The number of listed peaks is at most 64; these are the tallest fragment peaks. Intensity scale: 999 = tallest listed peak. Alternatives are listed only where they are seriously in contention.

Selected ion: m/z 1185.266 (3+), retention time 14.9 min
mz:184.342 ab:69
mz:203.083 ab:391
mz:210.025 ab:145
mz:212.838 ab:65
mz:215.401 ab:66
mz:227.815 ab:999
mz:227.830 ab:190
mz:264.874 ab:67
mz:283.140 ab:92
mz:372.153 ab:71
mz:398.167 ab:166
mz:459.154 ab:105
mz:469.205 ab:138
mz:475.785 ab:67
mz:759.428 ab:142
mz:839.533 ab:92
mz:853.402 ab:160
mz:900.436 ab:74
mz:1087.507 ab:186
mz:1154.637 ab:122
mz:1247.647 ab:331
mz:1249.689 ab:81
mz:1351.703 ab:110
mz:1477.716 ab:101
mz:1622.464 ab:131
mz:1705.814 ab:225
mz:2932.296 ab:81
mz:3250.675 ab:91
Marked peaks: 759.428 y6; 1247.647 y10; 1477.716 y12 +DD; 1705.814 y14 +PM; 853.402 y14(2+); 1087.507 y19(2+); 1154.637 b11; 283.140 internal-PGQ; 372.153 internal-GQDA; 398.167 internal-PGQD; 459.154 internal-PMDD; 469.205 internal-PGQDA
Top hit: ELGEPLLTSTLILPGQDAPMDDPYDIEQLLEK, 60%

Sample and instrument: Protein digestion was performed with trypsin. The instrument in this experiment was Orbitrap Exploris 240.